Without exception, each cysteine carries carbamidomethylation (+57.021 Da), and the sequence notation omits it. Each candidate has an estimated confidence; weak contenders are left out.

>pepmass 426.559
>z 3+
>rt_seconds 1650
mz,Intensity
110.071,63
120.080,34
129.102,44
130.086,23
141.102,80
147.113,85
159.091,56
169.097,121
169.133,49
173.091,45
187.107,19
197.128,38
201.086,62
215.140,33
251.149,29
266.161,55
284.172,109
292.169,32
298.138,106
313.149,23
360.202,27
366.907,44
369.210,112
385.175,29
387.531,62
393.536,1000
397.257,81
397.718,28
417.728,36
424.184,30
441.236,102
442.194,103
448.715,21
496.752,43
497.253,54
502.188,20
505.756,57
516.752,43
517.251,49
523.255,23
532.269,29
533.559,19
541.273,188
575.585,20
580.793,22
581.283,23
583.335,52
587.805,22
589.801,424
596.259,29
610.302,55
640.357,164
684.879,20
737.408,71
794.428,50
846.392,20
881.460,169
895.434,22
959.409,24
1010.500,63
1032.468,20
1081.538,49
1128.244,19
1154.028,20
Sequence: VPAESGPGWLHK
Estimated confidence: high
Theoretical neutral mass: 1276.6564 Da; Matched intensity: 83%; Backbone bonds with an ion: 11 of 11
Marked peaks:
110.071,immonium H
129.102,y1-H2O
130.086,y1-NH3
141.102,internal PA-CO
147.113,y1
159.091,immonium W
169.097,internal PA
169.133,a2
173.091,internal AE-CO
197.128,b2
201.086,internal AE
251.149,internal LH
266.161,y2-H2O
284.172,y2
292.169,y4^2
298.138,internal PAE
369.210,y6^2
385.175,internal PAES
393.536,y11^3
397.257,y3
397.718,y7^2
441.236,y8^2
442.194,internal PAESG
496.752,y9-H2O^2
505.756,y9^2
523.255,b6-H2O
532.269,y10-H2O^2
541.273,y10^2
580.793,y11-H2O^2
581.283,y11-NH3^2
583.335,y4
589.801,y11^2
640.357,y5
737.408,y6
794.428,y7
881.460,y8
1010.500,y9
1081.538,y10

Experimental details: Conditions of this sample: run type: standard. Peptide fragmentation: HCD. The peptides are synthetic standards.